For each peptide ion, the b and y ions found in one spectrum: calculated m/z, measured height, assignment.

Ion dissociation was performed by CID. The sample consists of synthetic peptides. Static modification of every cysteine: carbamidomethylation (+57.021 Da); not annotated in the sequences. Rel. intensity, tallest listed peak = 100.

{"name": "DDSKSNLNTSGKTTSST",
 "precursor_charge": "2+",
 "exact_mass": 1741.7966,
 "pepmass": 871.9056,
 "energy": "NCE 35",
 "mz": [294.130, 318.093, 395.177, 435.214, 446.188, 488.223, 492.236, 496.225, 533.220, 560.249, 624.297, 624.320, 647.263, 649.315, 674.821, 681.341, 713.363, 725.344, 756.879, 760.347, 768.373, 812.376, 814.392, 874.390, 975.438, 983.464, 1062.470, 1096.548, 1119.491, 1210.591, 1247.586, 1297.623, 1348.634, 1425.718, 1449.682, 1512.750, 1536.714],
 "h": [1, 1, 1, 1, 1, 1, 1, 3, 4, 1, 5, 5, 4, 3, 3, 12, 7, 8, 100, 13, 18, 10, 29, 1, 4, 20, 4, 8, 2, 7, 11, 17, 2, 1, 1, 1, 1],
 "ion": ["y3", "b3", "y4", "y9++", "b4", "b9++", "y10++", "y5", "b5", "b11++", "b12++", "y6", "b6", "y13++", "b13++", "y7", "y14++", "b14++", "y15++", "b7", "y8", "b16++", "y16++", "b8", "b9", "y10", "b10", "y11", "b11", "y12", "b12", "y13", "b13", "y14", "b14", "y15", "b15"]}

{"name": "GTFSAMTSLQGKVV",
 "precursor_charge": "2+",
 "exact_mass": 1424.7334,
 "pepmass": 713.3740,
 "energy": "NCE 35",
 "mz": [217.155, 306.145, 345.250, 393.177, 402.271, 416.250, 464.214, 517.289, 530.330, 560.805, 595.254, 605.300, 634.339, 643.414, 654.834, 684.863, 696.302, 730.446, 783.334, 831.493, 896.418, 962.534, 1024.477, 1033.571, 1081.498, 1120.603, 1209.593, 1267.672, 1308.662],
 "h": [3, 1, 2, 1, 5, 1, 3, 1, 4, 1, 10, 30, 2, 4, 100, 3, 17, 4, 3, 3, 4, 4, 9, 1, 3, 1, 28, 1, 2],
 "ion": ["y2", "b3", "y3", "b4", "y4", "y8++", "b5", "y10++", "y5", "y11++", "b6", "b12++", "y12++", "y6", "b13++", "y13++", "b7", "y7", "b8", "y8", "b9", "y9", "b10", "y10", "b11", "y11", "b12", "y12", "b13"]}

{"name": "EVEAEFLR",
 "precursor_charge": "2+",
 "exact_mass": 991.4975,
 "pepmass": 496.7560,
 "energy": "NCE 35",
 "mz": [229.118, 288.203, 318.179, 358.161, 429.198, 435.271, 558.241, 564.314, 635.351, 705.309, 764.394, 818.393, 863.462],
 "h": [6, 40, 1, 3, 1, 100, 2, 67, 42, 1, 27, 2, 1],
 "ion": ["b2", "y2", "y5++", "b3", "b4", "y3", "b5", "y4", "y5", "b6", "y6", "b7", "y7"]}

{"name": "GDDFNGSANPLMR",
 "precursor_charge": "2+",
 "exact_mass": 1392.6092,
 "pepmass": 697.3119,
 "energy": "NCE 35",
 "mz": [288.083, 306.159, 351.192, 419.243, 423.219, 435.151, 480.240, 516.296, 549.194, 553.774, 606.215, 611.288, 630.339, 668.801, 701.376, 764.285, 788.408, 845.430, 878.328, 959.473, 975.380, 1088.464, 1106.541, 1219.505, 1221.568],
 "h": [8, 12, 1, 4, 2, 11, 2, 100, 18, 12, 7, 8, 62, 3, 7, 14, 28, 69, 25, 45, 2, 8, 4, 9, 2],
 "ion": ["b3", "y2", "y6++", "y3", "y8++", "b4", "y9++", "y4", "b5", "y10++", "b6", "y11++", "y5", "y12++", "y6", "b8", "y7", "y8", "b9", "y9", "b10", "b11", "y10", "b12", "y11"]}

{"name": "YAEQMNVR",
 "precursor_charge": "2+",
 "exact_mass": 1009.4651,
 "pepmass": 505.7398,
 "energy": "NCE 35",
 "mz": [175.119, 235.108, 260.139, 274.187, 324.168, 364.150, 388.230, 388.690, 424.208, 492.209, 519.271, 623.249, 647.329, 737.292, 776.372, 836.361, 847.409],
 "h": [9, 37, 1, 12, 1, 17, 43, 43, 4, 13, 40, 10, 55, 3, 100, 7, 16],
 "ion": ["y1", "b2", "y4++", "y2", "y5++", "b3", "y3", "y6++", "y7++", "b4", "y4", "b5", "y5", "b6", "y6", "b7", "y7"]}

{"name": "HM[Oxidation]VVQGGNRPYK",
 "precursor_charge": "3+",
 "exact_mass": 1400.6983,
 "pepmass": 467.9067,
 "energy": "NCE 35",
 "mz": [143.054, 147.113, 204.118, 242.123, 282.169, 285.102, 306.152, 310.176, 334.663, 339.190, 363.174, 367.701, 384.170, 396.212, 407.229, 460.241, 483.238, 498.246, 509.775, 546.772, 559.309, 563.330, 611.297, 628.304, 632.827, 668.318, 677.373, 725.340, 734.394, 791.416, 839.383, 919.474, 995.484, 1018.543],
 "h": [1, 7, 5, 8, 2, 18, 6, 2, 5, 2, 2, 6, 12, 15, 12, 16, 27, 22, 17, 12, 81, 15, 11, 76, 100, 2, 7, 1, 6, 32, 1, 3, 1, 1],
 "ion": ["b2++", "y1", "y3++", "b4++", "y4++", "b2", "b5++", "y2", "b6++", "y5++", "b7++", "y6++", "b3", "y7++", "y3", "y8++", "b4", "b9++", "y9++", "b10++", "y10++", "y4", "b5", "b11++", "y11++", "b6", "y5", "b7", "y6", "y7", "b8", "y8", "b9", "y9"]}